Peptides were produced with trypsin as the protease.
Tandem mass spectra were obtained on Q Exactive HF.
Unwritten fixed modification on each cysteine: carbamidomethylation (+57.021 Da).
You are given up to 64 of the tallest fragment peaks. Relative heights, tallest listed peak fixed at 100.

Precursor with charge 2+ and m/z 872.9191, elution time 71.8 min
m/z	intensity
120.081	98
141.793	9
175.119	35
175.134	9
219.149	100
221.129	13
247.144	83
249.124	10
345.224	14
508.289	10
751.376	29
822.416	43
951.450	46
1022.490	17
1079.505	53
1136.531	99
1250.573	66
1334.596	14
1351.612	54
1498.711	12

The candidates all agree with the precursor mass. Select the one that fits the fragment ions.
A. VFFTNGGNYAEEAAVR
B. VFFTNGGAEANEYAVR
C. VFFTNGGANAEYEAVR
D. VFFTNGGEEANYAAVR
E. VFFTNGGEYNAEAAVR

B, i.e. VFFTNGGAEANEYAVR. Ion types: b and y; matched: 9 for A, 12 for B, 10 for C, 9 for D and 9 for E.

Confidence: 99%
Interpreted peaks: 120.081 (F immonium); 175.119 (y1); 219.149 (a2); 221.129 (FT-CO internal); 247.144 (b2); 249.124 (FT internal); 345.224 (y3); 508.289 (y4); 751.376 (y6); 822.416 (y7); 951.450 (y8); 1022.490 (y9); 1079.505 (y10); 1136.531 (y11); 1250.573 (y12); 1334.596 (y13-NH3); 1351.612 (y13)